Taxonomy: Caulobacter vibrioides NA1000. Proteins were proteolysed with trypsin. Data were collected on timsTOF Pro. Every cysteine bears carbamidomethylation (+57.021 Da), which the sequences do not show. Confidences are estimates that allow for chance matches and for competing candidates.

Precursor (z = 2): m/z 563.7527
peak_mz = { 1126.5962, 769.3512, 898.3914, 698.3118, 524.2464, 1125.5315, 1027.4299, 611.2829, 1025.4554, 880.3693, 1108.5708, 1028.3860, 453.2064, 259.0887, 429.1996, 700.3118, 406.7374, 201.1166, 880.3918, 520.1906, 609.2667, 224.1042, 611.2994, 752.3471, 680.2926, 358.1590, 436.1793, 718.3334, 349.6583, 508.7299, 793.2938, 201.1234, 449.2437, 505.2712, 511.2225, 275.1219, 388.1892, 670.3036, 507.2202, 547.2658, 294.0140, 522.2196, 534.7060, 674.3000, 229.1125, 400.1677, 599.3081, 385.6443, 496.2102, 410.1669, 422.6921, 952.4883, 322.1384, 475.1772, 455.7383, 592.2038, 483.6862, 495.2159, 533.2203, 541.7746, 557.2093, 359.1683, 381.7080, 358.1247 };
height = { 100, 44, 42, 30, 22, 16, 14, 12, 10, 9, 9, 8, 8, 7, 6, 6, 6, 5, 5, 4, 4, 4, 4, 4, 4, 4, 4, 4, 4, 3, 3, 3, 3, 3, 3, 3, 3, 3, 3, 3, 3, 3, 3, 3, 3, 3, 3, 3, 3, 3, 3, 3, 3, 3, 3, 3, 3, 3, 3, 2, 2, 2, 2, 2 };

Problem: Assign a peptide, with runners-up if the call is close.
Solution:
* VEEASSAYDR [99%]

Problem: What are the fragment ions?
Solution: y3 = 453.2064 | y4 = 524.2464 | y5 = 611.2829 | y6 = 698.3118 | y6++ = 349.6583 | y7 = 769.3512 | y8 = 898.3914 | y9 = 1027.4299 | b3 = 358.1590 | b4 = 429.1996 | b7 = 674.3000 | y3-NH3 = 436.1793 | y4-NH3 = 507.2202 | y6-H2O = 680.2926 | y8-H2O = 880.3693 | a2 = 201.1234 | internal-SAY = 322.1384